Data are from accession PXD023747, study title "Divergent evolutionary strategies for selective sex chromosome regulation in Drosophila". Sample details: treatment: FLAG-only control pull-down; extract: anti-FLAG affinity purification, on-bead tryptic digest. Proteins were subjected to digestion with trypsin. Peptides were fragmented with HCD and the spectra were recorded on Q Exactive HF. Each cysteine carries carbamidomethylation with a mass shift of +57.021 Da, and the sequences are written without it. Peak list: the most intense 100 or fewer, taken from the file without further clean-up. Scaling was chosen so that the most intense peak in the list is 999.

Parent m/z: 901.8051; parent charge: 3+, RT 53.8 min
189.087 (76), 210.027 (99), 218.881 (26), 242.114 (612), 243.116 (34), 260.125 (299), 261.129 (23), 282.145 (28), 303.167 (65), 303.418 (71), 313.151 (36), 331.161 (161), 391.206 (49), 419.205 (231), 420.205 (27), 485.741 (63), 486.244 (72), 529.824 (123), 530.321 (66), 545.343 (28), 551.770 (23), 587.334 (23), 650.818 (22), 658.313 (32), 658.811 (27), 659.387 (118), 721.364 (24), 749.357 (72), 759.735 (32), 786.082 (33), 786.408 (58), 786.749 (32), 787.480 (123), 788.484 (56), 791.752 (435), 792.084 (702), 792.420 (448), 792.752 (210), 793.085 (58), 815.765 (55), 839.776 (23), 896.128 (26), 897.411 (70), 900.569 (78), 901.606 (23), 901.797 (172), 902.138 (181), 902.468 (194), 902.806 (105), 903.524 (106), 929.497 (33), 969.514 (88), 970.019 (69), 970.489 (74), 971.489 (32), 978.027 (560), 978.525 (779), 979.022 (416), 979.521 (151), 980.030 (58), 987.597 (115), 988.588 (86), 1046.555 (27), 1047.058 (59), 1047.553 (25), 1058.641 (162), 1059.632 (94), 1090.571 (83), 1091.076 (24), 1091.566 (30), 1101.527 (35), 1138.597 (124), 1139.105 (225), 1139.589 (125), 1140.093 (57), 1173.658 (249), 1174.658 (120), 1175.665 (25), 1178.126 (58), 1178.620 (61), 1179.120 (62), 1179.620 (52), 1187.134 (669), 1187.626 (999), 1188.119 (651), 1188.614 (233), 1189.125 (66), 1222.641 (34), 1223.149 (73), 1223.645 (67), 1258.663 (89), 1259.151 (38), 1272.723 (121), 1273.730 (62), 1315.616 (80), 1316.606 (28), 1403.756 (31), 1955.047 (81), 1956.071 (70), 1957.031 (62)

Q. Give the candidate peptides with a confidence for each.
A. STAAPPSHPPTQQMVDASIKNLKER
ID confidence: confident

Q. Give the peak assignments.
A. y4+ 545.34, y5+ +N 659.39, y6+ +K 787.48, y8+ +SI 987.60, y9+ +A 1058.64, y9++ 529.82, y10+ +D 1173.66, y10++ 587.33, y11+ +V 1272.72, y12+ +M 1403.76, y16++ 929.50, y17+ +P 1955.05, y17++ 978.03, y18++ +H 1046.56, y20++ +PS 1138.60, y21++ +P 1187.13, y22++ +A 1222.64, b2+ +ST 189.09, b3+ +A 260.13, b4+ +A 331.16, b8+ 749.36, b13++ 650.82, y17-NH3++ 969.51, y21-H2O++ 1178.13, b3-H2O+ 242.11, b4-H2O+ 313.15, a4+ 303.17, a8+ 721.36, prec-NH3+++ 896.13, prec+++ 901.80, internal PPS 282.15, internal PPSH 419.21, b3-H2O+ isotope 243.12, b3+ isotope 261.13, internal PPSH isotope 420.21, y9++ isotope 530.32, y6+ isotope 788.48, prec+++ isotope 902.14, prec+++ 2nd isotope 902.47, prec+++ 3rd isotope 902.81, y17-NH3++ isotope 970.02, y17++ isotope 978.53, y17++ 2nd isotope 979.02, y17++ 3rd isotope 979.52, y18++ isotope 1047.06, y18++ 2nd isotope 1047.55, y20++ isotope 1139.11, y10+ isotope 1174.66, y10+ 2nd isotope 1175.67, y21-H2O++ isotope 1178.62, y21-H2O++ 2nd isotope 1179.12, y21-H2O++ 3rd isotope 1179.62, y21++ isotope 1187.63, y21++ 2nd isotope 1188.12, y21++ 3rd isotope 1188.61, y22++ isotope 1223.15, y22++ 2nd isotope 1223.65, y11+ isotope 1273.73

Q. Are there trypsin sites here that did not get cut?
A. 2 missed: after K20 and K23.